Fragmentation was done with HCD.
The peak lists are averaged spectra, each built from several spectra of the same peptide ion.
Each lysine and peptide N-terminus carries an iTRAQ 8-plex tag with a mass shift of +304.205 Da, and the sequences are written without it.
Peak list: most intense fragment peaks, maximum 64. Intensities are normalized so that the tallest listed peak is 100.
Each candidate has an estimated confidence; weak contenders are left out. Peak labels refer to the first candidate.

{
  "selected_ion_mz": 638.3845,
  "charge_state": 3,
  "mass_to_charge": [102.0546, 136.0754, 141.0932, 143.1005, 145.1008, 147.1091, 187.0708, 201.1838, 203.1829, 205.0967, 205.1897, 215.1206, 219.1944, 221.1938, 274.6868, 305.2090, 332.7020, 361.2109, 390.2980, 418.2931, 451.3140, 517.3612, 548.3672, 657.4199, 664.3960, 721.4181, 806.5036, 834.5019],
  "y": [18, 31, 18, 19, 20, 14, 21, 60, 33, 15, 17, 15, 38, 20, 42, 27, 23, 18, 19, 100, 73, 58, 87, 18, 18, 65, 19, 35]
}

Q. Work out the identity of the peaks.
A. y1+ 451.3140, y2+ 548.3672, y2++ 274.6868, b1+ 418.2931, b2+ 517.3612, b3+ 664.3960, b4+ 721.4181, b5+ 834.5019, b4-CH4SO+ 657.4199, a1+ 390.2980, a5+ 806.5036, GE internal 187.0708, FG internal 205.0967, imm. E 102.0546, tag ion 305.2090

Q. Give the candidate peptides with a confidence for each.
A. IVM(+15.99)GLFGEVVPK
P(correct): 0.99